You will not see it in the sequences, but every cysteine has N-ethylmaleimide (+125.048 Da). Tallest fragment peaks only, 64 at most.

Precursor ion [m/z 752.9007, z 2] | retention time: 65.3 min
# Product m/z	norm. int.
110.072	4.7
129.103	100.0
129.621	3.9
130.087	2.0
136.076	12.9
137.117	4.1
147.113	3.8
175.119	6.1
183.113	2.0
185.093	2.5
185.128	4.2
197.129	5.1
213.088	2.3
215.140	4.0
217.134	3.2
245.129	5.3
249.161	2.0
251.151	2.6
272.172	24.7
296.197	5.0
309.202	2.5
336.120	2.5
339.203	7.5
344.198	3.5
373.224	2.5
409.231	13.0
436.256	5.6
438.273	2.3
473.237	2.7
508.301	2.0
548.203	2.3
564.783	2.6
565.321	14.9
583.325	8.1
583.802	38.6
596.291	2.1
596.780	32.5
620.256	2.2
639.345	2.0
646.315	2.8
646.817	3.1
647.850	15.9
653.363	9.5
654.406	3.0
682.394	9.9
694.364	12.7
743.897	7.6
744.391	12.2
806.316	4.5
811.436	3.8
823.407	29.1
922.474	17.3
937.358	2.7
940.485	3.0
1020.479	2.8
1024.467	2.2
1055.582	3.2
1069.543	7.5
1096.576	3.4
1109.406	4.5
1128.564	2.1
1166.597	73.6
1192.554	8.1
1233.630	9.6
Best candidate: [Gln->pyro-Glu]-QVKPFVEEGVHPR
Confidence: 99%
Mods: cyclisation to pyroglutamate on the N-terminus | Calculated monoisotopic mass: 1503.7834 Da | Precursor mass error: +2.3 ppm | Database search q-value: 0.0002 | From protein: T-complex protein 1 subunit eta (CCT7, Q9VHL2) | Residues: 106-118 | Residues whose order the peaks leave open: Q1-V2
Peak annotations:
1166.597: y10+
583.802: y10++
823.407: y7+
272.172: y2+
922.474: y8+
647.850: y11++
565.321: y5+
409.231: y3+
694.364: y6+
744.391: prec-NH3++
682.394: b6+
1233.630: b11+
583.325: b5+
743.897: prec-H2O++
1069.543: y9+
339.203: b3+
175.119: y1+
436.256: b4+
245.129: int PF
110.072: immonium H
811.436: b7+
344.198: int PFV
1096.576: b10+
217.134: int PF-CO
940.485: b8+
473.237: int PFVE
373.224: int KPF
508.301: y4+
183.113: a2+

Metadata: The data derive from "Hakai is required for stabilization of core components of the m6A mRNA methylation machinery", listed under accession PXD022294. The sample was sourced from Drosophila melanogaster. Experimental condition: strain: S2R+; material: cells; silac mix: Hakai knockdown (heavy) vs lacZ control knockdown (light), forward. Proteins were digested with trypsin. MS instrument: Q Exactive Plus | fragmentation: HCD.